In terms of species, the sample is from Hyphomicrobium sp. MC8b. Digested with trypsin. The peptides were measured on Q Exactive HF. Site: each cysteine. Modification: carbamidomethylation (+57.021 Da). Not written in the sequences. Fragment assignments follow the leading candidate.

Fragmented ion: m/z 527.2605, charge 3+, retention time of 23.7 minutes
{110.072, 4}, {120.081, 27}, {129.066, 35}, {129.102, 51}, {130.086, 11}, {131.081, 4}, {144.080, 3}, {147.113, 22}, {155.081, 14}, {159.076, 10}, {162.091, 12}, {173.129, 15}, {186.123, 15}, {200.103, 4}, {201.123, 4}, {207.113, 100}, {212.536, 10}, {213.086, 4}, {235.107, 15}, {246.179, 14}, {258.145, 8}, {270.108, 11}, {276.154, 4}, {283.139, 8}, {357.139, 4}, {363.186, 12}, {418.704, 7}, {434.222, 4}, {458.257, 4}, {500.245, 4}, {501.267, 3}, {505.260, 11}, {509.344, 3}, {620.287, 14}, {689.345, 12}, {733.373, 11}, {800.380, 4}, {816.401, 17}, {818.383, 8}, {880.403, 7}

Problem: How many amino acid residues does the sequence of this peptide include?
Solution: The peptide has 16 residues.

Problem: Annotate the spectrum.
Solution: y1 147.113; y2 276.154; y3 363.186; y4 434.222; y5 505.260; y6 620.287; y7 733.373; y8 880.403; b2 129.066; b3 200.103; y1-H2O 129.102; y1-NH3 130.086; y2-H2O 258.145; y8-CH4SO 816.401

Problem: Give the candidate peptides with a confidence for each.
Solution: GAASLDGKM[Oxidation]IDAASEK
Confidence: 99%

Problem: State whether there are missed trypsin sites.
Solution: Uncut after K8; total 1.

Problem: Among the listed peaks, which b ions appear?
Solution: b2 and b3.